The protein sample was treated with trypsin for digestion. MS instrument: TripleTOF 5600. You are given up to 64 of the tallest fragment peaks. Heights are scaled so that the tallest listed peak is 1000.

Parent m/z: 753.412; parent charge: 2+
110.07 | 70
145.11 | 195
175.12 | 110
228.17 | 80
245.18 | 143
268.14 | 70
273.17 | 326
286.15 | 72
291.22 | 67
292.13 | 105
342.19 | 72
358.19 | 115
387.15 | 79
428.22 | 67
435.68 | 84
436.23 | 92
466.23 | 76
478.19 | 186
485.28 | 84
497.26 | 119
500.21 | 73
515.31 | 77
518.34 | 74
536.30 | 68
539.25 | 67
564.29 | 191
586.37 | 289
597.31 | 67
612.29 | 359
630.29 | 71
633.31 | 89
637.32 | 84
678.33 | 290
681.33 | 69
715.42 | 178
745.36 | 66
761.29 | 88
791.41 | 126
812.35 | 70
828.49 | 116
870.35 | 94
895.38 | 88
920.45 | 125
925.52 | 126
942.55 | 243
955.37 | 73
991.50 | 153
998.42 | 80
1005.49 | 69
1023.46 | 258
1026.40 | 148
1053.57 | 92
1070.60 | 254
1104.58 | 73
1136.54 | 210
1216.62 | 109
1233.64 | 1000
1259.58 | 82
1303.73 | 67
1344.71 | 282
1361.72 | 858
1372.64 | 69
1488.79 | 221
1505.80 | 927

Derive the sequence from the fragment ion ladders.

The precursor appears at m/z 753.412 with charge 2+; its neutral mass is 1504.809 Da.

The y-ion series, read from the C-terminus, with a start of 19.018 (water plus a proton):
y1 175.12: +156.10 = R
y 586.37: +411.25 = residues left unassigned
y 715.42: +129.05 = E
y 828.49: +113.07 = L/I
y 942.55: +114.06 = N
y 1070.60: +128.05 = Q
Spacing between the final y ion and MH+: 435.22 = a gap that fits Q + Y, after taking off the terminal +144.10 (order open)

b series, read from the N-terminus, beginning at a proton (1.007):
b1 273.17: +272.16 = Q with the terminal +144.10
b2 436.23: +163.06 = Y
b3 564.29: +128.06 = Q
b4 678.33: +114.04 = N
b5 791.41: +113.08 = L/I
b6 920.45: +129.04 = E
b7 991.50: +71.05 = A
b8 1104.58: +113.08 = L/I
Final b -> MH+ less water: 383.23 = residues left unassigned

The complement of y 175.12 lies 227.12 from b 1104.58: a gap that fits A + R, or L/I + N, or Q + V (order open)

Combined: [iTRAQ4plex]-QYQNLEAL{227.12}R. These steps give only the mass of each gap. I and L are not distinguished.

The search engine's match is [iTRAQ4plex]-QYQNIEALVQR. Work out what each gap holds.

227.12 = VQ (calculated 227.127)
Whole peptide: calculated 1504.812 Da, measured 1504.809.

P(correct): 99%
Fragment matches:
145.11	intact tag
175.12	y1
245.18	a1
273.17	b1
286.15	y2-NH3
428.22	int(NIEA)
436.23	b2
536.30	a3
564.29	b3
586.37	y5
678.33	b4
715.42	y6
791.41	b5
828.49	y7
920.45	b6
925.52	y8-NH3
942.55	y8
991.50	b7
1053.57	y9-NH3
1070.60	y9
1104.58	b8
1216.62	y10-NH3
1233.64	y10